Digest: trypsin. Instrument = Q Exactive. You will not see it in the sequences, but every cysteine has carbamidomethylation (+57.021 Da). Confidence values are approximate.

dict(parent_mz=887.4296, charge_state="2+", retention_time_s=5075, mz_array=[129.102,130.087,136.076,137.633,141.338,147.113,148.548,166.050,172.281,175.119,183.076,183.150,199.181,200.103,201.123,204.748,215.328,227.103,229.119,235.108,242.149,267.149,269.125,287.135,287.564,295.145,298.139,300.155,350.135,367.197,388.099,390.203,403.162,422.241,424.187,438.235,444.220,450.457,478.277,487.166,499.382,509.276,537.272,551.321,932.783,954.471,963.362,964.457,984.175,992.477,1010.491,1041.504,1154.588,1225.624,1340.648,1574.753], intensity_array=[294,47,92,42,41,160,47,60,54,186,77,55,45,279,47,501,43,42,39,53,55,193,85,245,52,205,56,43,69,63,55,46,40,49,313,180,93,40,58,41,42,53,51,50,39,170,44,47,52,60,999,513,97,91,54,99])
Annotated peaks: y1 = 147.11, y3 = 367.20, y4 = 438.24, y5 = 551.32, y9 = 954.47, y10 = 1041.50, y11 = 1154.59, y12 = 1225.62, y13 = 1340.65, y15 = 1574.75, b2 = 200.10, b3 = 287.14, y1-H2O = 129.10, y1-NH3 = 130.09, b2-NH3 = 183.08, b3-H2O = 269.13, IAG internal = 242.15, DAL internal = 300.16, SFD internal = 350.14, imm. Y = 136.08
Leading candidate: AQSFDALSSMANIAGYK - near certain, 99%
Modified residues: none
Theoretical neutral mass: 1772.8403 Da
Mass error: +2.4 ppm
Explained intensity: 42%
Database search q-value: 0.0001
Observed mass: 1772.845 Da
Residues whose order the peaks leave open: A1-Q2, S9-N12, G15-Y16